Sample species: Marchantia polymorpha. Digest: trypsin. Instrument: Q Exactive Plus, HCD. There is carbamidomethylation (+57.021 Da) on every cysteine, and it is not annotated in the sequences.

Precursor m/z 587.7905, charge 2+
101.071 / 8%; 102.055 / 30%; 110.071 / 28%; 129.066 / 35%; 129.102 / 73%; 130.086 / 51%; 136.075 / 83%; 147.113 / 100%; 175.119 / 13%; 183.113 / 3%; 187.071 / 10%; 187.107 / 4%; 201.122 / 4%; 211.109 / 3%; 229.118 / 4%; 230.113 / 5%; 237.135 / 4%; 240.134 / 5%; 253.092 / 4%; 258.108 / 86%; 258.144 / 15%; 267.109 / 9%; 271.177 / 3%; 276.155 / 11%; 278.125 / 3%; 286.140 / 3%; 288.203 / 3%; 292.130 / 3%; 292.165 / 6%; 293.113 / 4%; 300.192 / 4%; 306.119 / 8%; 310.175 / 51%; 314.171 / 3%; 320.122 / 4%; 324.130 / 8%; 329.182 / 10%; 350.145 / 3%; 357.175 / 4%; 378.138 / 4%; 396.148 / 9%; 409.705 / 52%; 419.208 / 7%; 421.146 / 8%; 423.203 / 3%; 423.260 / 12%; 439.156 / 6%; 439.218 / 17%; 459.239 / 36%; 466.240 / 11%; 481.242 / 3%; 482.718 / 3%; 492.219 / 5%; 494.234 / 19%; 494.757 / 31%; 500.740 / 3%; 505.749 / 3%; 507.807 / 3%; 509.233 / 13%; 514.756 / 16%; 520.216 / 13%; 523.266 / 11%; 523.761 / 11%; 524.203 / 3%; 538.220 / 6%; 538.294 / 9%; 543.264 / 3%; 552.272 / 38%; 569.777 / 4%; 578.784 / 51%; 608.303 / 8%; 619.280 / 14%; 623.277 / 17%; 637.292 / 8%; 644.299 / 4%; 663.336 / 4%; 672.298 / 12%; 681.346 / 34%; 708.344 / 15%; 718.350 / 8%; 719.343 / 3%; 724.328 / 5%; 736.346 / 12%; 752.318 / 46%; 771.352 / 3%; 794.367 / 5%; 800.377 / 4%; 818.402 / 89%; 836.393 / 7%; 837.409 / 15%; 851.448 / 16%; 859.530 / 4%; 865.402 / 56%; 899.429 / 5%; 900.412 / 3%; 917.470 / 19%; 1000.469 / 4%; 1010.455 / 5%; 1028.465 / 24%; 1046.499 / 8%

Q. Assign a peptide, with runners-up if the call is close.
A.
* AGEVHEEIYK (99%)

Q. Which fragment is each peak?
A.
147.11,y1
310.18,y2
423.26,y3
681.35,y5
818.40,y6
409.71,y6 2+
917.47,y7
459.24,y7 2+
523.76,y8 2+
552.27,y9 2+
129.07,b2
258.11,b3
357.18,b4
494.23,b5
623.28,b6
752.32,b7
865.40,b8
1028.47,b9
129.10,y1-H2O
130.09,y1-NH3
292.17,y2-H2O
663.34,y5-H2O
514.76,y8-H2O 2+
543.26,y9-H2O 2+
1010.46,b9-H2O
101.07,a2
230.11,a3
329.18,a4
466.24,a5
724.33,a7
837.41,a8
1000.47,a9
578.78,parent-H2O 2+
187.07,int GE
201.12,int EV-CO
211.11,int EV-H2O
229.12,int EV
237.14,int VH
267.11,int HE
286.14,int GEV
378.14,int HEE-H2O
396.15,int HEE
509.23,int HEEI
102.06,immonium E
110.07,immonium H
136.08,immonium Y

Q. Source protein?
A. Uncharacterized protein (AXG93_1712s1150, A0A176VYW6), residues 519 to 528.

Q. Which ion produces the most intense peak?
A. The signal at m/z 147.113 is annotated y1: the last residue (K), charge 1+.

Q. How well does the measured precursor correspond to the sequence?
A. Referenced to the computed m/z of 587.7906, the error is -0.1 ppm.